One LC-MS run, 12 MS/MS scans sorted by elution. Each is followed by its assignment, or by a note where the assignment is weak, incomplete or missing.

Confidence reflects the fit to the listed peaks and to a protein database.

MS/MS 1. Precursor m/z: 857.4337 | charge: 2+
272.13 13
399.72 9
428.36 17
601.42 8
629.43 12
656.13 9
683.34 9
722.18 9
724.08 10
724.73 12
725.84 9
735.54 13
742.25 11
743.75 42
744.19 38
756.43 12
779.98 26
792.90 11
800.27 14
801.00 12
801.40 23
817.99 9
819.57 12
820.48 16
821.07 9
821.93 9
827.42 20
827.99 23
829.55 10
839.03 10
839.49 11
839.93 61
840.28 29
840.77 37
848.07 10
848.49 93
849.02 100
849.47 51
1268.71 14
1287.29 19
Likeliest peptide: no confident match

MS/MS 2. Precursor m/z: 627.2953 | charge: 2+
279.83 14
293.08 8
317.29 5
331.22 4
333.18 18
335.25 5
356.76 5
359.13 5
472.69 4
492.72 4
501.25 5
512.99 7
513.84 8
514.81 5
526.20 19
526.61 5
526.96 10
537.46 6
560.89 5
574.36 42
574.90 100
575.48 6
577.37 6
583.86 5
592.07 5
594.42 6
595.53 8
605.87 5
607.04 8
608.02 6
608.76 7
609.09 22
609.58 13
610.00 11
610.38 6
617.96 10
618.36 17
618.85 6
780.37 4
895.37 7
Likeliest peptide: SDGVDGGESFKR (confidence 70%)
What each peak is: a4 at 331.22 | b4 at 359.13 | y10²⁺ at 526.20 | y4 at 537.46 | y11-H2O²⁺ at 574.90 | y11²⁺ at 583.86 | p-H2O²⁺ at 618.36 | y7 at 780.37 | y8 at 895.37

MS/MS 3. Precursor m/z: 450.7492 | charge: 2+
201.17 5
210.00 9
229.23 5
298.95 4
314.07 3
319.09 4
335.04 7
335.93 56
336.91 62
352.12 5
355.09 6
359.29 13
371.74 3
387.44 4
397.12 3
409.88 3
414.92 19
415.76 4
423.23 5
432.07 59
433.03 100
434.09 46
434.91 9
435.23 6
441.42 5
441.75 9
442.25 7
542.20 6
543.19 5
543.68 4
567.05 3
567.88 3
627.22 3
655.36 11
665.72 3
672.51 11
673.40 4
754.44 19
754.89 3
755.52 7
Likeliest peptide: none found

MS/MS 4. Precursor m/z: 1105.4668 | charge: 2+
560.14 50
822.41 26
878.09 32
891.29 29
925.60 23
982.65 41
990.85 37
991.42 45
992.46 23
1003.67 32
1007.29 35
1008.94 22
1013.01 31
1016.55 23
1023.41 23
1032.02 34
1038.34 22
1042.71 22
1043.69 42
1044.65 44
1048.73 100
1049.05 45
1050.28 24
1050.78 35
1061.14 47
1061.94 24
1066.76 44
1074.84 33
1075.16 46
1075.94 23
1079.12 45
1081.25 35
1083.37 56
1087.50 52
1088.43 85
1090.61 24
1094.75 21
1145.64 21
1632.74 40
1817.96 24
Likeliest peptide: unassigned

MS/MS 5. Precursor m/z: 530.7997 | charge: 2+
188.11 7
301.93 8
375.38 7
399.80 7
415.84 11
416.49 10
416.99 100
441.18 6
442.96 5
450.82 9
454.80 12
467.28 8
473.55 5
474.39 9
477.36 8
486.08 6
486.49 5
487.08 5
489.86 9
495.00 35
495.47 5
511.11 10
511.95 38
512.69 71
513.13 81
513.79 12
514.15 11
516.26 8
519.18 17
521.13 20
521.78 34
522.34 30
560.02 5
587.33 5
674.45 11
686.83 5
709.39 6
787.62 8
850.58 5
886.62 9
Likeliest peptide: SSVLEAVEVK (confidence 80%)
What each peak is: y3 at 375.38 | y4 at 474.39 | b5 at 516.26 | p-H2O²⁺ at 521.78 | b6 at 587.33 | y6 at 674.45 | y7 at 787.62 | y8 at 886.62

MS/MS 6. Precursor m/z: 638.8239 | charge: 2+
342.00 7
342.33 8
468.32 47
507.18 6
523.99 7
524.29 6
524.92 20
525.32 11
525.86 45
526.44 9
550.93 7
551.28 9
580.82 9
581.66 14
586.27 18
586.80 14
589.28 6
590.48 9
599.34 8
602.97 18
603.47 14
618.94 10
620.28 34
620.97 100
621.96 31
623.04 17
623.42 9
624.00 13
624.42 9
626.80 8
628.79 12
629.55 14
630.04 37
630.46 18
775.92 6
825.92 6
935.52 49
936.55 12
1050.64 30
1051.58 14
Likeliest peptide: ILDPGQGGGFGMK (confidence 30%)
What each peak is: b3 at 342.33 | y10²⁺ or a5 at 468.32 | y11²⁺ at 525.86 | p-H2O²⁺ at 630.04 | y10 at 935.52 | y10 13C at 936.55 | y11 at 1050.64 | y11 13C at 1051.58

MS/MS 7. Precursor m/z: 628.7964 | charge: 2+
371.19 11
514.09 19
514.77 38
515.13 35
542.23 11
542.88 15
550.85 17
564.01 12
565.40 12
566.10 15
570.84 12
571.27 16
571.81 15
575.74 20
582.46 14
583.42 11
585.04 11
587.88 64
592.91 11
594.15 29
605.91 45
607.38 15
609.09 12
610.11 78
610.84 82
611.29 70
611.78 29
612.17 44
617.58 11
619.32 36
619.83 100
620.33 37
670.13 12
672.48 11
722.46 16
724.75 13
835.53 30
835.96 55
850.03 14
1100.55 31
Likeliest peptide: no peptide assigned

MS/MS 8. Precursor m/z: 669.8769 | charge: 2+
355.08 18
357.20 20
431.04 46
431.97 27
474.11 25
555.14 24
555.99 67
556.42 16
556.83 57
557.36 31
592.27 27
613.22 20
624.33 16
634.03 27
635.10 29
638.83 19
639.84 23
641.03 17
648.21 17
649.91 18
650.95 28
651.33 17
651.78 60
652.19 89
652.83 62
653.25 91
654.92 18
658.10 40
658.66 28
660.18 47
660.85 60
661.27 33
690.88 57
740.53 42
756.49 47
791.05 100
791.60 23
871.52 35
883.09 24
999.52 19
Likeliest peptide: LLLQDPFHEVK (confidence 99%)
What each peak is: y3-H2O at 357.20 | p-H2O²⁺ at 660.85 | y6 at 756.49 | y7 at 871.52 | y8 at 999.52

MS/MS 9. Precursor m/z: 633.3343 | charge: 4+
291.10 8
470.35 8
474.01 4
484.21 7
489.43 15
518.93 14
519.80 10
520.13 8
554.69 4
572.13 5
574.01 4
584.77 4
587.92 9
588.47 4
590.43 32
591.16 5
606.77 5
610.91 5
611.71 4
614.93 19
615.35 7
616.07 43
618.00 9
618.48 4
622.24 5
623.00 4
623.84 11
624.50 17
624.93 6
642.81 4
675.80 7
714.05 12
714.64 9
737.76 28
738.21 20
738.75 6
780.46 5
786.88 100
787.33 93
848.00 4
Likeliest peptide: no peptide assigned

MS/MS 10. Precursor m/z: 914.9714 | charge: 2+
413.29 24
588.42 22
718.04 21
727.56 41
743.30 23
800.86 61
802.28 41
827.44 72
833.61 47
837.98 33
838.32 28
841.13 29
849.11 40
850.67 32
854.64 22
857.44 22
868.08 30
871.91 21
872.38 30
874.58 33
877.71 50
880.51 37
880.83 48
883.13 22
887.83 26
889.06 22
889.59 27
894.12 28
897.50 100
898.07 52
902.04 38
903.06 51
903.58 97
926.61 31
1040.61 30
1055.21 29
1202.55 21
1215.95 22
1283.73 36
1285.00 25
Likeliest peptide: EAMVDPFLVEALQNPR (confidence 45%)
What each peak is: b4-H2O at 413.29 | y7 at 827.44 | y15²⁺ at 850.67 | b8 at 903.58 | y8 at 926.61 | b11 at 1202.55 | y11 at 1283.73

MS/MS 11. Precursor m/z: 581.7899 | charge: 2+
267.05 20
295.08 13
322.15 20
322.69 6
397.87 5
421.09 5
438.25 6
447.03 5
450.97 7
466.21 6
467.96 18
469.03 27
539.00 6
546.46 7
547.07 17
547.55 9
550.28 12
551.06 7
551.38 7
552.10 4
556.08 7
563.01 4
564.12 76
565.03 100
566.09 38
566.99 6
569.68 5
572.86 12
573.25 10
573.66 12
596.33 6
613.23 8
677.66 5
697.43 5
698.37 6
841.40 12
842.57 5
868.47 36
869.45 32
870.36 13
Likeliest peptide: FFGNFLDFR (confidence 75%)
What each peak is: a2 at 267.05 | b2 at 295.08 | y2 at 322.15 | a4 at 438.25 | b4 at 466.21 | y4 at 550.28 | p-H2O²⁺ at 572.86 | b5-NH3 at 596.33 | b5 at 613.23 | y5 at 697.43 | a6 at 698.37 | b7 at 841.40 | b7 13C at 842.57 | y7 at 868.47

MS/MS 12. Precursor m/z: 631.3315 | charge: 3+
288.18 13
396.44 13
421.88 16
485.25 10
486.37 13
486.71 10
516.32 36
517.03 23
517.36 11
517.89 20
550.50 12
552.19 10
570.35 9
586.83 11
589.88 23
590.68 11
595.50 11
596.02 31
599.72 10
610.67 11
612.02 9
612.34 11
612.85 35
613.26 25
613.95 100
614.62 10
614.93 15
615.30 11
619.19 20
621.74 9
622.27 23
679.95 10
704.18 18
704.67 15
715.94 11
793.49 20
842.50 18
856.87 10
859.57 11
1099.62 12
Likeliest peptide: ASDEVLEVEQKYNVIR (confidence 40%); else QNLEPLFEQYINNLR selected as M+1 (confidence 20%)
Another sequence also explains some of the peaks.
What each peak is (top candidate): y2 at 288.18 | b9²⁺ at 486.71 | y8-H2O²⁺ at 516.32 | b6 at 615.30 | b15²⁺ at 859.57

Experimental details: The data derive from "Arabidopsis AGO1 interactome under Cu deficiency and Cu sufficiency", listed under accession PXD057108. Organism(s): Arabidopsis thaliana. Experimental condition: strain: Col-0; material: seedlings; time: 12 days growth; extract: Strep-Tactin affinity purification of TST-AGO1 complexes. The digestion used trypsin. Fragmentation was carried out by CID, with Orbitrap Fusion as the instrument. Fragments were measured at unit resolution, so match them within 0.5 m/z.